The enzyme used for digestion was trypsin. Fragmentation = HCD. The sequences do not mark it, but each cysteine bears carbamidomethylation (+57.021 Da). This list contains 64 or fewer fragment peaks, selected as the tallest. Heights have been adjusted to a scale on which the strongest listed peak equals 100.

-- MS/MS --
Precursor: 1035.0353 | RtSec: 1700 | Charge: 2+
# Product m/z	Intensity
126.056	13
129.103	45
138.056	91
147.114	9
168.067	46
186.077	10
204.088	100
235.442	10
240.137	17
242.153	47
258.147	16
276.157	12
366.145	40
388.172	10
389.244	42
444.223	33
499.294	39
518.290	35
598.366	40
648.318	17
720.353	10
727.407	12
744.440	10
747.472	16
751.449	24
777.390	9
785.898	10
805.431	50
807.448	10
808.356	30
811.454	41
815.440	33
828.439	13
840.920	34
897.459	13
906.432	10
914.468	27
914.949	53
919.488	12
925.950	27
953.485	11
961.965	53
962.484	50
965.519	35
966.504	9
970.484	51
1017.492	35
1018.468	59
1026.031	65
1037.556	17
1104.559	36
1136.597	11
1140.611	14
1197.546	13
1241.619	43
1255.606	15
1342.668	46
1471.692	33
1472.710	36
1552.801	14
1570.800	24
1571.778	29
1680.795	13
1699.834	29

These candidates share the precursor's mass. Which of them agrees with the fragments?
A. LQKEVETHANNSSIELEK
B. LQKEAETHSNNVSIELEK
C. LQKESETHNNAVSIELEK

Answer A: LQKEVETHANNSSIELEK. Matched fragment ions of the b and y series: 24 for A, 14 for B and 15 for C.

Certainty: confident
Annotated peaks: p-H2O++ = 1026.031; b17++ = 961.965; y7+ = 805.431; b2+ = 242.153; y12+ = 1342.668; y1-H2O+ = 129.103; y11+ = 1241.619; y3+ = 389.244; b5+ = 598.366; b4+ = 499.294; y10+ = 1104.559; b8+ = 965.519; y4+ = 518.290; b15++ = 840.920; y13+ = 1471.692; y15+ = 1699.834; y16++ = 914.468; y14+ = 1570.800; y2-H2O+ = 258.147; y14-H2O+ = 1552.801; b7+ = 828.439; b16++ = 897.459; b15+ = 1680.795; y8+ = 919.488; b6+ = 727.407; y2+ = 276.157; b17-NH3++ = 953.485; y14++ = 785.898; y1+ = 147.114; y14-NH3++ = 777.390